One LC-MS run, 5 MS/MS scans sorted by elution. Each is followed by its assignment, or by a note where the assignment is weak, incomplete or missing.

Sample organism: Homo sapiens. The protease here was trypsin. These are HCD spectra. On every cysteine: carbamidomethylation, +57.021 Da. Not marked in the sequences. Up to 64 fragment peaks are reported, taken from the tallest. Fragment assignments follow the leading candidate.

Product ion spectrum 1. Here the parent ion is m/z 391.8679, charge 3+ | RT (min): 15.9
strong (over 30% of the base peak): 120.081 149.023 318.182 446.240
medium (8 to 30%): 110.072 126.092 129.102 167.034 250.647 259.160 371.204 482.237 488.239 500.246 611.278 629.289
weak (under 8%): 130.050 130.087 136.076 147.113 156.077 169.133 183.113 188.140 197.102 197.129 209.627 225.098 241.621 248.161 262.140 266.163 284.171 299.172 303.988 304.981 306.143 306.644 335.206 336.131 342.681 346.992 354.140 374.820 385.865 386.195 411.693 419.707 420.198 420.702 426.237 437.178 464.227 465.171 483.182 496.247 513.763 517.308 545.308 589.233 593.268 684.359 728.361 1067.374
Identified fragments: 147.11 [y1 +K] | 284.17 [y2 +H] | 371.20 [y3 +S] | 500.25 [y4 +E] | 629.29 [y5 +E] | 728.36 [y6 +V] | 318.18 [b2 +[+42.0106]-FK] | 446.24 [b3 +Q] | 545.31 [b4 +V] | 129.10 [y1-H2O] | 130.09 [y1-NH3] | 266.16 [y2-H2O] | 482.24 [y4-H2O] | 241.62 [y4-H2O^2] | 611.28 [y5-H2O] | 306.14 [y5-H2O^2] | 419.71 [y7-H2O^2] | 420.20 [y7-NH3^2] | 385.87 [precursor-H2O^3] | 386.20 [precursor-NH3^3] | 197.10 [int SH-CO] | 225.10 [int SH] | 336.13 [int ESH-H2O] | 354.14 [int ESH] | 483.18 [int EESH] | 110.07 [immonium H] | 120.08 [immonium F]
Best candidate: [+42.0106]-FKQVEESHK
How sure: 99%
Not ruled out: none in contention
Share of listed intensity explained: 50%
Bond coverage: 7 of 8
From protein: Noelin (OLFM1, Q99784)

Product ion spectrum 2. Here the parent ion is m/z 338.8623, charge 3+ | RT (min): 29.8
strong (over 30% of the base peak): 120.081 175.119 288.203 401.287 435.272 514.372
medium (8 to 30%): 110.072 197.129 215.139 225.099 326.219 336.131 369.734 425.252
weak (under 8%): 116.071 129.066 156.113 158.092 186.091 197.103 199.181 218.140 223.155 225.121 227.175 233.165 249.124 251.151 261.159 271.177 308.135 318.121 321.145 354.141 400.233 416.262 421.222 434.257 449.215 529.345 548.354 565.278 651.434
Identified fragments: 175.12 [y1 +R] | 288.20 [y2 +I] | 401.29 [y3 +I] | 514.37 [y4 +I] | 651.43 [y5 +H] | 326.22 [y5^2] | 369.73 [y6^2 +S] | 434.26 [y7^2 +Q[+0.9840]] | 158.09 [y1-NH3] | 271.18 [y2-NH3] | 425.25 [y7-H2O^2] | 249.12 [a2] | 197.10 [int SH-CO] | 199.18 [int II-CO] | 223.16 [int HI-CO] | 225.10 [int SH] | 227.18 [int II] | 251.15 [int HI] | 336.13 [int Q[+0.9840]SH-H2O] | 354.14 [int Q[+0.9840]SH] | 110.07 [immonium H] | 120.08 [immonium F]
Best candidate: FQ[+0.9840]SHIIIR
How sure: 99%
Not ruled out: none in contention
Share of listed intensity explained: 71%
Bond coverage: 7 of 7
From protein: Noelin (OLFM1, Q99784)

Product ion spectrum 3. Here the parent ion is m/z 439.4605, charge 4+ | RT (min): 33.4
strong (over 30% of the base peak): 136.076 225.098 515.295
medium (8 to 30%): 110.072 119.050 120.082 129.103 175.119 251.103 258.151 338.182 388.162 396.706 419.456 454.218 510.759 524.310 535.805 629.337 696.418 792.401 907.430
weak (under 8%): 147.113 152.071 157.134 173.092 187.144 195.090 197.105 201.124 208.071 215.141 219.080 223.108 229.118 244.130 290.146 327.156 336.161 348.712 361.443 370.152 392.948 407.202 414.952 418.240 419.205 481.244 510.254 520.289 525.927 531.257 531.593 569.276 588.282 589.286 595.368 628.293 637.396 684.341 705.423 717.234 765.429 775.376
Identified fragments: 175.12 [y1 +R] | 290.15 [y2 +D] | 418.24 [y3 +K] | 515.30 [y4 +P] | 258.15 [y4^2] | 629.34 [y5 +N] | 792.40 [y6 +Y] | 396.71 [y6^2] | 907.43 [y7 +D] | 454.22 [y7^2] | 510.76 [y8^2 +L] | 684.34 [y11^2 +ISM[+15.9949]] | 531.26 [y13^3 +SH] | 251.10 [b2 +YS] | 388.16 [b3 +H] | 588.28 [b5 +IS] | 775.38 [y6-NH3] | 370.15 [b3-H2O] | 223.11 [a2] | 197.11 [int SH-CO] | 201.12 [int IS] | 225.10 [int SH] | 229.12 [int LD] | 244.13 [int KD] | 338.18 [int SHI] | 110.07 [immonium H] | 136.08 [immonium Y] | 531.59 [y13^3 iso1]
Best candidate: YSHISM[+15.9949]LDYNPKDR
How sure: 99%
Not ruled out: none in contention
Share of listed intensity explained: 67%
Bond coverage: 12 of 13
From protein: Noelin (OLFM1, Q99784)

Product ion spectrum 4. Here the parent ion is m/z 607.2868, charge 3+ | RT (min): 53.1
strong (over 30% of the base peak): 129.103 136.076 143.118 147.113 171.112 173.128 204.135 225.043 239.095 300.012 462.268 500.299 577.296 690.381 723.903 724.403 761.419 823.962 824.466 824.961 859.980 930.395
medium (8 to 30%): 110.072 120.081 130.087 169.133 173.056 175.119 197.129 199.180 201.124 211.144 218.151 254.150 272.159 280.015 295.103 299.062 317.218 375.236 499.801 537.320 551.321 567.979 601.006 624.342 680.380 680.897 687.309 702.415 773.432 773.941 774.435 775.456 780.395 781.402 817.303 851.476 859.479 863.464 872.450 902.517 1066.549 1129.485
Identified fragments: 175.12 [y1 +R] | 375.24 [y3 +LS] | 462.27 [y4 +S] | 577.30 [y5 +D] | 690.38 [y6 +L] | 761.42 [y7 +A] | 173.06 [b2 +DG] | 930.40 [b9] | 872.45 [y8-H2O] | 110.07 [immonium H] | 120.08 [immonium F]
Best candidate: DGSGTDHFIQ[+0.9840]ALDSLSR
How sure: 70%
Not ruled out: DGSGTDHFIQALDSLSR at M+1, probability 25%
Either deamidation, or the instrument picked a heavier isotope.
From protein: Cell division control protein 45 homolog (CDC45, O75419)

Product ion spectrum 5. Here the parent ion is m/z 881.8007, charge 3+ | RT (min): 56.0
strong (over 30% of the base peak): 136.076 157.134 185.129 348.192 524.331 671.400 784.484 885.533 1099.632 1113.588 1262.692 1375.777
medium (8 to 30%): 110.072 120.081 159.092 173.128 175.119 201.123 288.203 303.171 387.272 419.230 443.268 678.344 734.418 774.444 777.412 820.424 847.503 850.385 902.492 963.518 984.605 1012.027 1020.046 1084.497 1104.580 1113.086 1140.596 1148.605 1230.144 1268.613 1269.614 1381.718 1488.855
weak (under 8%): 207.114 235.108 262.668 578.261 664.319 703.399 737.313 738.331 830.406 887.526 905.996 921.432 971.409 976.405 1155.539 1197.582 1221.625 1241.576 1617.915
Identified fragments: 175.12 [y1 +R] | 288.20 [y2 +I] | 387.27 [y3 +V] | 524.33 [y4 +H] | 262.67 [y4^2] | 671.40 [y5 +F] | 784.48 [y6 +L] | 885.53 [y7 +T] | 443.27 [y7^2] | 984.61 [y8 +V] | 1099.63 [y9 +N[+0.9840]] | 1262.69 [y10 +Y] | 1375.78 [y11 +L] | 1488.86 [y12 +I] | 906.00 [y15^2 +GHQ] | 1020.05 [y17^2 +NN] | 1113.09 [y18^2 +W] | 1148.61 [y19^2 +A] | 1230.14 [y20^2 +Y] | 820.42 [y20^3] | 185.13 [b2 +AL] | 348.19 [b3 +Y] | 419.23 [b4 +A] | 1155.54 [b10] | 1268.61 [b11 +I] | 830.41 [b14^2 +LYN[+0.9840]] | 1104.58 [y18-NH3^2] | 1221.63 [y20-NH3^2] | 157.13 [a2] | 173.13 [int VT-CO] | 201.12 [int VT] | 207.11 [int YA-CO] | 235.11 [int YA] | 110.07 [immonium H] | 120.08 [immonium F] | 136.08 [immonium Y] | 159.09 [immonium W] | 1113.59 [y18^2 iso1] | 1269.61 [b11 iso1]
Best candidate: ALYAWNNGHQILYN[+0.9840]VTLFHVIR
How sure: 99%
Not ruled out: none in contention
Share of listed intensity explained: 80%
Bond coverage: 17 of 21
From protein: Noelin (OLFM1, Q99784)